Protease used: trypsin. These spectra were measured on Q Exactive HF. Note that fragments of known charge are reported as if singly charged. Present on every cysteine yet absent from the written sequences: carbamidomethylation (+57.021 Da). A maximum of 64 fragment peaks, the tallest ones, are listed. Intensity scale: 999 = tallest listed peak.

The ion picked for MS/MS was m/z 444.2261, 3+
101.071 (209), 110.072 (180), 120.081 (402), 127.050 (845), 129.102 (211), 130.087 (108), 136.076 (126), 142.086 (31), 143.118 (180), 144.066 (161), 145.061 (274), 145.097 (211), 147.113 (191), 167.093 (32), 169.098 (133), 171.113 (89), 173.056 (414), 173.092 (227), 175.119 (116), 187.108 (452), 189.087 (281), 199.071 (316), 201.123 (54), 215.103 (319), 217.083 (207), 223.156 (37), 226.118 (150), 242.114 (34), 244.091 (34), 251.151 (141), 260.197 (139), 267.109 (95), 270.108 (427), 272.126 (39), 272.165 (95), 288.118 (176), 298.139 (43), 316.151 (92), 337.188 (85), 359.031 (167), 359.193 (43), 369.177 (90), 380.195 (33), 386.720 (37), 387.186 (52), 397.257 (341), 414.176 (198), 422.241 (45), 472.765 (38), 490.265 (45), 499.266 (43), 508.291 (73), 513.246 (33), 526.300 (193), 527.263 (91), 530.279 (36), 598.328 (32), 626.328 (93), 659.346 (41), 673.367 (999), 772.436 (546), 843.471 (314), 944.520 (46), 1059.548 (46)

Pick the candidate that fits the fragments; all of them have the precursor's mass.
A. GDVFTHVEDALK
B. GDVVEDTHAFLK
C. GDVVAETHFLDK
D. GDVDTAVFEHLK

Which one? D, GDVDTAVFEHLK. Match counts for b and y ions: 6 for A, 6 for B, 6 for C and 16 for D.

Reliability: 0.99
Explained peaks: 673.367 (y(5)), 772.436 (y(6)), 187.108 (int. DV-CO), 270.108 (int. DTA-H2O), 173.056 (b(2)), 120.081 (imm F), 397.257 (y(3)), 215.103 (int. DV), 199.071 (int. DT-H2O), 843.471 (y(7)), 189.087 (int. DT-CO), 145.061 (a(2)), 173.092 (int. TA), 129.102 (y(1)-H2O), 145.097 (int. TA-CO), 217.083 (int. DT), 414.176 (int. FEH), 526.300 (y(4)), 147.113 (y(1)), 143.118 (int. AV-CO), 110.072 (imm H), 288.118 (int. DTA), 251.151 (int. HL), 260.197 (y(2)), 130.087 (y(1)-NH3), 267.109 (int. EH), 316.151 (int. VDT), 527.263 (int. FEHL), 171.113 (int. AV), 337.188 (y(5)^2), 508.291 (y(4)-H2O), 387.186 (int. VDTA), 1059.548 (y(9)), 944.520 (y(8)), 422.241 (y(7)^2), 298.139 (int. VDT-H2O), 272.126 (b(3)), 472.765 (y(8)^2), 223.156 (int. HL-CO), 386.720 (y(6)^2), 530.279 (y(9)^2), 513.246 (int. VFEH), 380.195 (int. EHL)